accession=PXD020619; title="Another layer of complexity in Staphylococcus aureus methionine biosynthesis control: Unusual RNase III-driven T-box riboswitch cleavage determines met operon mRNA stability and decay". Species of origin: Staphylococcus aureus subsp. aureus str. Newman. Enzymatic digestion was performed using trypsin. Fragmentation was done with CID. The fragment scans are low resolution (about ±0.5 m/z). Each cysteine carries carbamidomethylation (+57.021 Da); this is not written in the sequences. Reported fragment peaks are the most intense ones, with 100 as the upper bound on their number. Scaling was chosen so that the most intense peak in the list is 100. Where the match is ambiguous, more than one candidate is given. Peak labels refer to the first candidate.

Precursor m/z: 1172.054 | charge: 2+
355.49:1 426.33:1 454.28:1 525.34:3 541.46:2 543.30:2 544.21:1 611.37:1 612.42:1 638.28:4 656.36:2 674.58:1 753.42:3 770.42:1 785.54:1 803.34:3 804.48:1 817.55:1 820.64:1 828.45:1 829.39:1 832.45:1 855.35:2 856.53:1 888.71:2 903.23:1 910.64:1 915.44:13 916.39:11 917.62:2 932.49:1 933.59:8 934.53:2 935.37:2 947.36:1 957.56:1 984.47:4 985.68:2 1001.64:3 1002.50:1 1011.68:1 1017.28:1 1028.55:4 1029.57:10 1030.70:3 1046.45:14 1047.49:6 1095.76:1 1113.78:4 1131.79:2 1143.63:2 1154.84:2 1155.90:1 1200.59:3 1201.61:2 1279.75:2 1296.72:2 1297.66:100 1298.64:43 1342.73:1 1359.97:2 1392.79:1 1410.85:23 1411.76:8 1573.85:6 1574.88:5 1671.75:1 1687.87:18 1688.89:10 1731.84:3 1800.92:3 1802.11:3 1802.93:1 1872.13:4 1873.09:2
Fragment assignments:
  855.35 y7
  984.47 y8
  1113.78 y9
  1200.59 y10
  1297.66 y11
  1410.85 y12
  1573.85 y13
  1687.87 y14
  1800.92 y15
  1872.13 y16
  933.59 b9
  1046.45 b10
  1359.97 b13
  1731.84 b16
  1279.75 y11-H2O
  525.34 b6-H2O
  638.28 b7-H2O
  753.42 b8-NH3
  915.44 b9-H2O
  1028.55 b10-H2O
  1029.57 b10-NH3
  856.53 y7 iso1
  934.53 b9 iso1
  1030.70 b10-NH3 iso1
  1047.49 b10 iso1
  1201.61 y10 iso1
  1298.64 y11 iso1
  1411.76 y12 iso1
  1574.88 y13 iso1
  1688.89 y14 iso1
  1802.11 y15 iso1
  1873.09 y16 iso1
Best candidate: EGADVAINYLPSEEQDAQEVR(+10.01)
Posterior probability: 99%
Modified residues: a heavy SILAC label on R21
Molecular formula: C92[13C]6H153N23[15N]4O39
Theoretical neutral mass: 2342.0902 Da
Protein match: Oxidoreductase, short chain dehydrogenase/reductase family protein (NWMN_2229, A0A0H3KEP6)
Protein's organism: Staphylococcus aureus
Neutral mass: 2342.093 Da